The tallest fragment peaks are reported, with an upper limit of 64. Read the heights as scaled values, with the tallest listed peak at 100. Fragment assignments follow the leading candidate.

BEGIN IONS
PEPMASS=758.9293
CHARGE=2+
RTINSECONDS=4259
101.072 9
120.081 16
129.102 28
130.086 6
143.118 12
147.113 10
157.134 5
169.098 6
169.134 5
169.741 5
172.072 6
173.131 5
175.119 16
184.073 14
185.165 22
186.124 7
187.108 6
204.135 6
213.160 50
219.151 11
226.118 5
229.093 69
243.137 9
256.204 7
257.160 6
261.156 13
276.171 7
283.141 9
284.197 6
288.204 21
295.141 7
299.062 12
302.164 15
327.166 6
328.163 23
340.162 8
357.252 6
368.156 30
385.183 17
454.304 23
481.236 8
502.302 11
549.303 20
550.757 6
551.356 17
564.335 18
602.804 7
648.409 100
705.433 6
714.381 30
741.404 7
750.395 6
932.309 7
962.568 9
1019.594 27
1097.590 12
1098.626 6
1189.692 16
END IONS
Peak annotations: 129.102 is y1-H2O; 130.086 is y1-NH3; 147.113 is y1; 229.093 is b2; 328.163 is b3; 357.252 is y3; 368.156 is b4-NH3; 385.183 is b4; 454.304 is y4; 481.236 is b5-NH3; 502.302 is int. PPPPI; 551.356 is y5; 648.409 is y6; 962.568 is y10; 1019.594 is y11; 1189.692 is y13
Leading candidate: [Carbamidomethyl]-GNVGIGGSAVPPPPIK, probability 0.70; alternatively anything else, probability 0.30

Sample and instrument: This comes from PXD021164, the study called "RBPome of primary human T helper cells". The sample originates from Homo sapiens. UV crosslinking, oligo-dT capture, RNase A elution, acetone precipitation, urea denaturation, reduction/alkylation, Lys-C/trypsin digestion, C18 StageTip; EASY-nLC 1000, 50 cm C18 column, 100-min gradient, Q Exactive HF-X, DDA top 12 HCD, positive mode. Sample conditions: material: CD4+ T helper cells (TH0 culture); treatment: UV crosslinking; extract: oligo-dT RNA interactome capture eluate, RNase treated. Proteins were cut into peptides with trypsin. Acquired with HCD fragmentation.